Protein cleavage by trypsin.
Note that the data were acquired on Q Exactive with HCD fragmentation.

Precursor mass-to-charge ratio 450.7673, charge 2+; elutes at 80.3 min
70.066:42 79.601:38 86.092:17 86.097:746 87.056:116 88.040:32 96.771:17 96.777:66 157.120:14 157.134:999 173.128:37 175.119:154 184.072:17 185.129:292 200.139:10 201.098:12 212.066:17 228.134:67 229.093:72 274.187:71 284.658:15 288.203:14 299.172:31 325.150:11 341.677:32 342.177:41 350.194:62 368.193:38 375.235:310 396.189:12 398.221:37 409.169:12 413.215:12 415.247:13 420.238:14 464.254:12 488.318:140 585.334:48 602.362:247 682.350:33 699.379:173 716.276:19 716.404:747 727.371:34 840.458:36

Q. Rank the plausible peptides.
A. ALNNLTVR
Probability correct: 0.99

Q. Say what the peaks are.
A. 175.12 (y1 +R), 274.19 (y2 +V), 375.24 (y3 +T), 488.32 (y4 +L), 602.36 (y5 +N), 716.40 (y6 +N), 415.25 (y7(2+) +L), 185.13 (b2 +AL), 299.17 (b3 +N), 413.22 (b4 +N), 585.33 (y5-NH3), 699.38 (y6-NH3), 350.19 (y6-NH3(2+)), 396.19 (b4-NH3), 157.13 (a2), 200.14 (LN-CO internal), 201.10 (NN-CO internal), 228.13 (LN internal), 229.09 (NN internal), 342.18 (LNN internal), 86.10 (immonium L/I), 87.06 (immonium N)

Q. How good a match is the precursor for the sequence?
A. Computed m/z 450.7667, giving +1.3 ppm error.

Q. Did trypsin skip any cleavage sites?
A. No missed sites.

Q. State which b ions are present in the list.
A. b2, b3 and b4.

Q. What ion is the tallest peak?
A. The signal at m/z 157.134 corresponds to a2, namely the first 2 residues (AL), charge 1+, minus CO.